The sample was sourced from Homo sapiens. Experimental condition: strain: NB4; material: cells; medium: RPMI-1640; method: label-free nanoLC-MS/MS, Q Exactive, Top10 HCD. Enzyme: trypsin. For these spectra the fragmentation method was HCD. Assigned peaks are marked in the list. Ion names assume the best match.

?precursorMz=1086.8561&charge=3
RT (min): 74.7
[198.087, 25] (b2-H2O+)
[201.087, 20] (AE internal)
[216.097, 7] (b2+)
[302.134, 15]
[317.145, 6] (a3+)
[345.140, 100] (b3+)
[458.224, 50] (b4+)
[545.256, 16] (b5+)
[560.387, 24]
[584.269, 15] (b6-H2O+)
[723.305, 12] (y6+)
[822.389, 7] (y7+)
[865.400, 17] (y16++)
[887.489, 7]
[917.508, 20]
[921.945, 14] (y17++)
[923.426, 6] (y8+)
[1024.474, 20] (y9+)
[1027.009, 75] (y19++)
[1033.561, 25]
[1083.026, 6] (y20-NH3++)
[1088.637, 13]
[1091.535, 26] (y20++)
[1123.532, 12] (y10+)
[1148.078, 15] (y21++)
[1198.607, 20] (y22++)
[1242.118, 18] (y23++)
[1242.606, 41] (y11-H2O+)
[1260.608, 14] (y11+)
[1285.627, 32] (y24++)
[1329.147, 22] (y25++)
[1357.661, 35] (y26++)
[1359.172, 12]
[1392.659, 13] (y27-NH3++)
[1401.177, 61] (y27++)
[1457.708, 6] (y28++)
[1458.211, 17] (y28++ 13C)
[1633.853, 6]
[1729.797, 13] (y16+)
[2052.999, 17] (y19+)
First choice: (+43.01)-TAELSGSSSTLEPIISSSAHHVTTVNSTNC(+57.02)K
Posterior probability: 99%
Precursor error: -0.2 ppm
Intensity explained: 86%
Backbone bonds with an ion: 19 of 30
From protein: Nuclear pore complex protein Nup153 (NUP153, P49790)
Taxon: Homo sapiens
Residues whose order the peaks leave open: T1-A2, P13-I14, S16-H20, N26-K31